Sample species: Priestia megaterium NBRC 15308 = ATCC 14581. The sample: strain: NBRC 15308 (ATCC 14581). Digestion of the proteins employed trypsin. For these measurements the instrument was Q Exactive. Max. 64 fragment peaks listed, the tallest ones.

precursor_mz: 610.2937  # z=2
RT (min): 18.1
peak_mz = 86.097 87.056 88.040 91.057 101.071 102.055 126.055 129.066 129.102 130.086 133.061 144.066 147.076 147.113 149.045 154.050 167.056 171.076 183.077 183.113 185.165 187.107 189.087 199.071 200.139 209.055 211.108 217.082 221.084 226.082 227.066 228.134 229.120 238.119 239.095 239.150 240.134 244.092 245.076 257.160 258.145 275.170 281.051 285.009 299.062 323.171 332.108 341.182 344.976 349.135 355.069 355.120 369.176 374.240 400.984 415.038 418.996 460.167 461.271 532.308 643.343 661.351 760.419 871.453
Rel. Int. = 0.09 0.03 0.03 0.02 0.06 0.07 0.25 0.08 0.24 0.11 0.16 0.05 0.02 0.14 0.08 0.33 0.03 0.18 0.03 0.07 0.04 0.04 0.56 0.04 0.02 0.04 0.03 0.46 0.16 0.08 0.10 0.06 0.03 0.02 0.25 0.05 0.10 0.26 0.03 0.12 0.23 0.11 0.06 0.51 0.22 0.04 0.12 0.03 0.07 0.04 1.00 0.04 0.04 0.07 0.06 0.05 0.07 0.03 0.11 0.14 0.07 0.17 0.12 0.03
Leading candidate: SEDQVEASVQK
Chance of being right: 0.99
PTMs: none
Formula: C49H82N14O22
Monoisotopic mass: 1218.5728 Da
Precursor mass error: +0.0 ppm
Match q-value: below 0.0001
Protein: Putative quinone oxidoreductase YhfP (BG04_2832, A0A0B6A888)
Residues: 14-24
Precursor neutral mass: 1218.573 Da
Order taken from the database: S1-E2
Matched peaks: 88.040 imm(D), 101.071 imm(Q), 102.055 imm(E), 129.102 y(1)-H2O, 130.086 y(1)-NH3, 147.113 y(1), 189.087 a(2), 199.071 b(2)-H2O, 217.082 b(2), 257.160 y(2)-H2O, 258.145 y(2)-NH3, 275.170 y(2), 332.108 b(3), 374.240 y(3), 460.167 b(4), 461.271 y(4), 532.308 y(5), 643.343 y(6)-H2O, 661.351 y(6), 760.419 y(7), 871.453 y(8)-NH3